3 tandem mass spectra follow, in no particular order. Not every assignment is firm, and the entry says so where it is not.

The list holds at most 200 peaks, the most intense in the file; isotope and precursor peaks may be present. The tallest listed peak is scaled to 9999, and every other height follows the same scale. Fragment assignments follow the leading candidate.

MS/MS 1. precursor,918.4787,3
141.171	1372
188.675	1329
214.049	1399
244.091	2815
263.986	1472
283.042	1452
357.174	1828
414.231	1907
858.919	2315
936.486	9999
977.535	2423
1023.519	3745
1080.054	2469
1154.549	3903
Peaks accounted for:
244.091,b(2)+
357.174,b(3)+
414.231,internal SVNL
936.486,y(9)+
1023.519,y(10)+
1154.549,y(11)+
Possible peptides:
1. NELFLDVLESVNLLMSPQGQVLSAH (confidence 0.60)
2. anything else (confidence 0.40)
Observed mass: 2752.414 Da

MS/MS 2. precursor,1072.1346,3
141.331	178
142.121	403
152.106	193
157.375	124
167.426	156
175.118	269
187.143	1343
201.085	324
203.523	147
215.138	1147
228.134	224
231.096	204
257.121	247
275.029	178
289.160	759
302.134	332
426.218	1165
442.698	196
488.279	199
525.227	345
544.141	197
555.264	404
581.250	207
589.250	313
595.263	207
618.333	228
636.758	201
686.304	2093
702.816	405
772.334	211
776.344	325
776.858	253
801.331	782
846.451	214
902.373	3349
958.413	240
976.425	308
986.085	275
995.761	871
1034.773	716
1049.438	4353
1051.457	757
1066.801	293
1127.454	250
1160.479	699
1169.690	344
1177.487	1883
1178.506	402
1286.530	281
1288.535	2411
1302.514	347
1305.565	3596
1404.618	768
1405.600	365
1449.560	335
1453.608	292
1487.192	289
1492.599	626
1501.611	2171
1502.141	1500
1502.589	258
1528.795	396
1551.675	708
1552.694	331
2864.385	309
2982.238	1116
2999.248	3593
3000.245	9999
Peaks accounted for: no ion series assigned
Possible peptides: unknown
Observed mass: 3213.382 Da

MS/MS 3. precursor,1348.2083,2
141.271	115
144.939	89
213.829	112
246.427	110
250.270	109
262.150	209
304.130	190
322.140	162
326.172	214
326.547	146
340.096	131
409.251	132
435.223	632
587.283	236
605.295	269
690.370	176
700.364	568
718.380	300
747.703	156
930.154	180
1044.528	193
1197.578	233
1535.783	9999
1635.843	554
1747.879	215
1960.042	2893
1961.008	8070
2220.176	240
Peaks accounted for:
262.150,y(2)+
304.130,b(3)-H2O+
322.140,b(3)+
326.172,internal LPD
435.223,b(4)+
605.295,b(6)-H2O+
718.380,b(7)-H2O+
1197.578,y(10)+
1535.783,y(13)+
Possible peptides:
1. ASYLSTLPDLVPQLGTLYQLMESR (confidence 0.90)
Precursor error: +3.0 ppm
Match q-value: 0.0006
Observed mass: 2694.402 Da

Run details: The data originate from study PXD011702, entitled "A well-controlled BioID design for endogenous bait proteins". Origin (species): Homo sapiens. Protease used: trypsin. The experiment used Q Exactive as its mass spectrometer. The software merged each recognised isotope cluster into one peak at charge 1.